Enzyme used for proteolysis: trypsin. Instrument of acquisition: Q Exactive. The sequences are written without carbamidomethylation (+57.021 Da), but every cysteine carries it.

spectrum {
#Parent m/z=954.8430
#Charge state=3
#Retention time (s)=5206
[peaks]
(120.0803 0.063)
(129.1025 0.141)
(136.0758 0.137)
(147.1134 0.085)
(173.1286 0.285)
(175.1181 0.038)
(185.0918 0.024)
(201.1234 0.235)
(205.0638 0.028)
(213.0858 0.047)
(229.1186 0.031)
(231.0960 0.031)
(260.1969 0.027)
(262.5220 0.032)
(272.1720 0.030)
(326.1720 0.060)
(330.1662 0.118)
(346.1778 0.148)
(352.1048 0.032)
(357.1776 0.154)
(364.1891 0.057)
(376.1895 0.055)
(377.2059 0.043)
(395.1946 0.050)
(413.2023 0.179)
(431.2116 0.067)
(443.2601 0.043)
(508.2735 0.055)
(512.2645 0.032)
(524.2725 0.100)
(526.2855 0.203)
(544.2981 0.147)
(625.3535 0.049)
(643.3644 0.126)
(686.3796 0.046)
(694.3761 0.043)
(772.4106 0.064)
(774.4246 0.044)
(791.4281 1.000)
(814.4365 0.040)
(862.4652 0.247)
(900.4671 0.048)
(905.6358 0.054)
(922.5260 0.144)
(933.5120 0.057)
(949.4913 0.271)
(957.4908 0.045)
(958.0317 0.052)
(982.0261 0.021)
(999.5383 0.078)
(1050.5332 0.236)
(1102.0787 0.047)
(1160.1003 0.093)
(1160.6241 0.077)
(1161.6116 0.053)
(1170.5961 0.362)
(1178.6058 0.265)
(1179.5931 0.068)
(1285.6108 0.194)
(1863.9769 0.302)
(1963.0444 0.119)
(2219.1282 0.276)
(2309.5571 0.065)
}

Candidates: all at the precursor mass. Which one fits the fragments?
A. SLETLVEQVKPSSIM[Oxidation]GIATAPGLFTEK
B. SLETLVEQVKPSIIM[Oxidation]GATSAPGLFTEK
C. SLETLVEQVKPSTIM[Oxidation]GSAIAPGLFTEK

(B)
Matched b and y ions: 18 for A, 21 for B and 18 for C.

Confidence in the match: 0.99
Peaks accounted for: [(120.0803, "F immonium"), (129.1025, "y1-H2O"), (147.1134, "y1"), (173.1286, "a2"), (185.0918, "internal PS"), (201.1234, "b2"), (205.0638, "internal M[Oxidation]G"), (213.0858, "internal ET-H2O"), (229.1186, "internal VE"), (231.0960, "internal ET"), (330.1662, "b3"), (357.1776, "internal VEQ"), (377.2059, "y3"), (413.2023, "b4-H2O"), (431.2116, "b4"), (524.2725, "y4"), (526.2855, "b5-H2O"), (544.2981, "b5"), (625.3535, "b6-H2O"), (643.3644, "b6"), (694.3761, "y6"), (772.4106, "b7"), (791.4281, "y7"), (862.4652, "y8"), (900.4671, "b8"), (933.5120, "precursor-CH4SO+++"), (949.4913, "y9"), (982.0261, "y19++"), (999.5383, "b9"), (1050.5332, "y10"), (1102.0787, "y21-NH3++"), (1160.1003, "y22++"), (1161.6116, "b23-NH3++"), (1178.6058, "y12"), (1863.9769, "y18"), (1963.0444, "y19")]